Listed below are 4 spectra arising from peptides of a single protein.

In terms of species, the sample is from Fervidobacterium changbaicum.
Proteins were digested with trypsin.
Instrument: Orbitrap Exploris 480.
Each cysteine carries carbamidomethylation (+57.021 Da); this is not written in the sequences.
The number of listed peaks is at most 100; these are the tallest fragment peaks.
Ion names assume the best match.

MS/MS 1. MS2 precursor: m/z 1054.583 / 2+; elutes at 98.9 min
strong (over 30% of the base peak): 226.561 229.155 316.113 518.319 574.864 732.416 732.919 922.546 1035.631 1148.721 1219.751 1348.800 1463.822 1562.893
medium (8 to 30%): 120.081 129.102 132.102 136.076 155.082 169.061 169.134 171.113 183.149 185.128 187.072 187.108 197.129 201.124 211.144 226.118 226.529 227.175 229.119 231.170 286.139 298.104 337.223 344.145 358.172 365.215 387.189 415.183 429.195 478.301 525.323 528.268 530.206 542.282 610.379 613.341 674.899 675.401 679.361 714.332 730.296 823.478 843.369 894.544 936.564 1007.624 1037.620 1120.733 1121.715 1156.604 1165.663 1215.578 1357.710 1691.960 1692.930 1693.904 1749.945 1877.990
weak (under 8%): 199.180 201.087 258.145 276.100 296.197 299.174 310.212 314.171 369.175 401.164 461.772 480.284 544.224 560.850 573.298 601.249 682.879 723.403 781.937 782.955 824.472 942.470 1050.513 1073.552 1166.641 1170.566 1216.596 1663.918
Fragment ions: y(1)+ (132.102) | EG-H2O internal (169.061) | b(2)+ (171.113) | PL-CO internal (183.149) | IA internal (185.128) | EG internal (187.072) | II-CO internal (199.180) | AE internal (201.087) | VE-CO internal (201.124) | PL internal (211.144) | II internal (227.175) | VE internal (229.119) | y(2)+ (231.170) | VEG internal (286.139) | AED-H2O internal (298.104) | b(3)+ (299.174) | PLV internal (310.212) | IAE internal (314.171) | AED internal (316.113) | EDV internal (344.145) | AQTG internal (358.172) | DVEG internal (401.164) | AEDV internal (415.183) | IAED internal (429.195) | b(10)++ (518.319) | y(5)-H2O+ (528.268) | b(11)++ (574.864) | b(12)++ (610.379) | b(6)+ (613.341) | b(13)++ (674.899) | b(13)++ 13C (675.401) | b(14)-H2O++ (723.403) | b(14)++ (732.416) | b(14)++ 13C (732.919) | b(8)+ (823.478) | b(9)+ (922.546) | b(10)+ (1035.631) | b(11)+ (1148.721) | b(12)+ (1219.751) | b(13)+ (1348.800) | b(14)+ (1463.822) | b(15)+ (1562.893) | b(18)+ (1877.990)
Plausible peptides: {"VAQTGRPLVIIAEDVEGEVL": 0.99}

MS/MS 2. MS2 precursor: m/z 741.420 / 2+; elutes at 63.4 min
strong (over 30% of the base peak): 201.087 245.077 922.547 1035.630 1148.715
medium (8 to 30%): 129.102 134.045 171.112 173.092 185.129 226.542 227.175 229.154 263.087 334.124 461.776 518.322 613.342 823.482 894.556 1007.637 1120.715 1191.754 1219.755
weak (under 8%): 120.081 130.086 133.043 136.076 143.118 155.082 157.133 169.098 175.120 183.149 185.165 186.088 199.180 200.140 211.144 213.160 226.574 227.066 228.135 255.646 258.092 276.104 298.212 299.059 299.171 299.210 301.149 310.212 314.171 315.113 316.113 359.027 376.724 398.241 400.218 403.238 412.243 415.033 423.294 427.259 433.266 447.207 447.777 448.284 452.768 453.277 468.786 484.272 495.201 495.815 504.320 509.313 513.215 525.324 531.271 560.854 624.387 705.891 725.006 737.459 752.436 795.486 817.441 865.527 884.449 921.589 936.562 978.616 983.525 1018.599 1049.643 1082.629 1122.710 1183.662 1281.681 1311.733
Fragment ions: y(1)+ (134.045) | a(2)+ (143.118) | IA-CO internal (157.133) | b(2)+ (171.112) | AE-CO internal (173.092) | PL-CO internal (183.149) | IA internal (185.129) | LV-CO internal (185.165) | II-CO internal (199.180) | AE internal (201.087) | PL internal (211.144) | LV internal (213.160) | II internal (227.175) | y(2)-H2O+ (245.077) | y(2)+ (263.087) | IIA internal (298.212) | b(3)+ (299.171) | AQT internal (301.149) | PLV internal (310.212) | IAE internal (314.171) | y(3)-H2O+ (316.113) | y(3)+ (334.124) | b(4)+ (400.218) | b(8)-H2O++ (403.238) | b(8)++ (412.243) | PLVI internal (423.294) | y(4)+ (447.207) | b(9)-H2O++ (452.768) | b(9)++ (461.776) | b(10)-H2O++ (509.313) | b(10)++ (518.322) | b(6)+ (613.342) | a(8)+ (795.486) | b(8)+ (823.482) | a(9)+ (894.556) | b(9)+ (922.547) | a(10)+ (1007.637) | b(10)-NH3+ (1018.599) | b(10)+ (1035.630) | y(10)+ (1082.629) | a(11)+ (1120.715) | b(11)+ (1148.715) | y(11)+ (1183.662) | a(12)+ (1191.754) | b(12)+ (1219.755) | y(12)+ (1311.733)
Plausible peptides: {"VAQTGRPLVIIAED": 0.99}

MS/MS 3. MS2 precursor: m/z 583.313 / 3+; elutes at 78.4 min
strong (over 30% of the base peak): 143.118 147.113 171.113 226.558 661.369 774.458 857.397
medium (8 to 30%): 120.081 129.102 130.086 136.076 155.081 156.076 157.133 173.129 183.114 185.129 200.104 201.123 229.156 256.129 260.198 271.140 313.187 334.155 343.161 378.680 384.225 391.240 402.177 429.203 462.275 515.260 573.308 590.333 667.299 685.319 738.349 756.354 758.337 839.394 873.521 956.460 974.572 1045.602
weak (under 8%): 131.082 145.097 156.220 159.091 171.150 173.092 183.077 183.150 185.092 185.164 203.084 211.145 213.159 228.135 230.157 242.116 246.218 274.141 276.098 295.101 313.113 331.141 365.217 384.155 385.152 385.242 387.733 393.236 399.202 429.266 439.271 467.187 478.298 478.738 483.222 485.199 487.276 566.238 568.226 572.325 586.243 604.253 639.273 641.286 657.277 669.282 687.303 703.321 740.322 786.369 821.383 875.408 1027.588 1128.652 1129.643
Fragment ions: y(1)-H2O+ (129.102) | y(1)-NH3+ (130.086) | a(2)+ (143.118) | TA-CO internal (145.097) | y(1)+ (147.113) | TA-H2O internal (155.081) | LA-CO internal (157.133) | b(2)+ (171.113) | TA internal (173.092) | TV-CO internal (173.129) | TV-H2O internal (183.114) | LA internal (185.129) | VL-CO internal (185.164) | AQ internal (200.104) | TV internal (201.123) | AM internal (203.084) | VL internal (213.159) | b(3)+ (228.135) | TTA-H2O internal (256.129) | y(2)+ (260.198) | AQA internal (271.140) | TTA internal (274.141) | LAQ internal (313.187) | QAM internal (331.141) | b(4)+ (343.161) | LAQA internal (384.225) | ATVL internal (385.242) | y(7)++ (387.733) | y(3)+ (391.240) | y(4)+ (462.275) | b(6)-H2O+ (483.222) | y(5)-NH3+ (573.308) | y(5)+ (590.333) | y(6)+ (661.369) | b(8)-H2O+ (685.319) | b(8)+ (703.321) | b(9)-H2O+ (756.354) | y(7)+ (774.458) | b(10)-H2O+ (857.397) | y(8)+ (873.521) | b(10)+ (875.408) | b(11)-H2O+ (956.460) | y(9)+ (974.572) | y(10)-H2O+ (1027.588) | y(10)+ (1045.602) | y(11)-H2O+ (1128.652) | y(11)-NH3+ (1129.643)
Plausible peptides: {"VAGDGTTTATVLAQAMIK": 0.99}

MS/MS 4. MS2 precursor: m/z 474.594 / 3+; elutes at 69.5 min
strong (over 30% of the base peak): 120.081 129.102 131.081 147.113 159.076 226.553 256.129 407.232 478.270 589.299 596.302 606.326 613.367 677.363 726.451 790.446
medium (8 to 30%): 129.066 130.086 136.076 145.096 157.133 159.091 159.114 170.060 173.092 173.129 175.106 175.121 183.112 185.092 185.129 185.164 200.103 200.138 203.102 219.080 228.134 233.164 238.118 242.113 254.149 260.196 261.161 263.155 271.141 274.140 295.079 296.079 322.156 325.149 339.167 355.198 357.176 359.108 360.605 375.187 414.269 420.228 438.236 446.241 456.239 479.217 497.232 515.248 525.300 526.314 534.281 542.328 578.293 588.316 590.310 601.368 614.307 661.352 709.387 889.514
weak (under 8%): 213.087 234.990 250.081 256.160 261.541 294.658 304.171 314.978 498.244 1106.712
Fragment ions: y(1)-H2O+ (129.102) | y(1)-NH3+ (130.086) | a(2)+ (131.081) | y(1)+ (147.113) | b(2)+ (159.076) | b(3)-H2O+ (242.113) | TTA-H2O internal (256.129) | y(2)+ (260.196) | AQA internal (271.141) | TTA internal (274.140) | TTTA internal (375.187) | y(3)+ (407.232) | y(4)-CH4SO+ (414.269) | y(4)+ (478.270) | b(6)-H2O+ (515.248) | y(5)-CH4SO+ (542.328) | y(5)-NH3+ (589.299) | y(5)+ (606.326) | y(6)-CH4SO+ (613.367) | b(7)-H2O+ (614.307) | y(6)+ (677.363) | y(7)-CH4SO+ (726.451) | y(7)+ (790.446) | y(8)+ (889.514)
Plausible peptides: {"GTTTATVLAQAM(ox)IK": 0.99}

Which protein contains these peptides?
Chaperonin GroEL (groL, A0ABX5QTC8).

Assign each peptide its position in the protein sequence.
VAGDGTTTATVLAQAMIK (83-100), GTTTATVLAQAMIK (87-100), VAQTGRPLVIIAED (238-251), VAQTGRPLVIIAEDVEGEVL (238-257).

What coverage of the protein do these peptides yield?
Sequence coverage is 7% (38 of 538 residues).